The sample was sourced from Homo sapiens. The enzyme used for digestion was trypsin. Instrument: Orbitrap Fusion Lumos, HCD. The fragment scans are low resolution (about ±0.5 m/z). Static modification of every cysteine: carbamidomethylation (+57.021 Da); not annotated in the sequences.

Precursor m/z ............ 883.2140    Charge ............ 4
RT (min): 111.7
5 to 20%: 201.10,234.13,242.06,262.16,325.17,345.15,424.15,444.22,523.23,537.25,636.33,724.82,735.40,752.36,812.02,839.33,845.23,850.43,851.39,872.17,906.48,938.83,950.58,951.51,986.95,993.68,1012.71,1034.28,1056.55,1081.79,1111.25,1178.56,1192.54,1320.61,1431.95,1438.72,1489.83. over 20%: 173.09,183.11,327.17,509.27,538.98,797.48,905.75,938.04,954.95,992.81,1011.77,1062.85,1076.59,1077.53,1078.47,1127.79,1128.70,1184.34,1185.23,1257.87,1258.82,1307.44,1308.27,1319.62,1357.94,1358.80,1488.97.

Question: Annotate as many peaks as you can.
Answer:
523.23 → y(5)
262.16 → y(5)++
636.33 → y(6)
735.40 → y(7)
850.43 → y(8)
1076.59 → y(10)
538.98 → y(10)++
1319.62 → y(13)
845.23 → y(16)++
938.04 → y(18)++
1011.77 → y(19)++
1127.79 → y(21)++
752.36 → y(21)+++
1184.34 → y(22)++
1257.87 → y(23)++
1307.44 → y(24)++
872.17 → y(24)+++
1357.94 → y(25)++
905.75 → y(25)+++
954.95 → y(26)+++
992.81 → y(27)+++
1062.85 → y(29)+++
1081.79 → y(30)+++
201.10 → b(2)
345.15 → b(4)
327.17 → b(4)-H2O
424.15 → b(5)-H2O
537.25 → b(6)-H2O
1438.72 → b(27)-H2O++
173.09 → a(2)
183.11 → b(2)-H2O or y(3)++
1320.61 → y(13) M+1

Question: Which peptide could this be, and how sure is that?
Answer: EASGPINFTVFLTMFGEKLKGADPEDVITGAFK (fairly high)

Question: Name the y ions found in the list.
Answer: y5, y6, y7, y8, y10, y13, y16, y18, y19, y21, y22, y23, y24, y25, y26, y27, y29 and y30.

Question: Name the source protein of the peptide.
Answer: Myosin regulatory light chain 11 (MYL11, Q96A32), residues 73 to 105.

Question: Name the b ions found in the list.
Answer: b2 and b4.

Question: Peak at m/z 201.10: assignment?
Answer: m/z: 201.10 | Ion: b(2) | Description: the first 2 residues (EA), charge 1+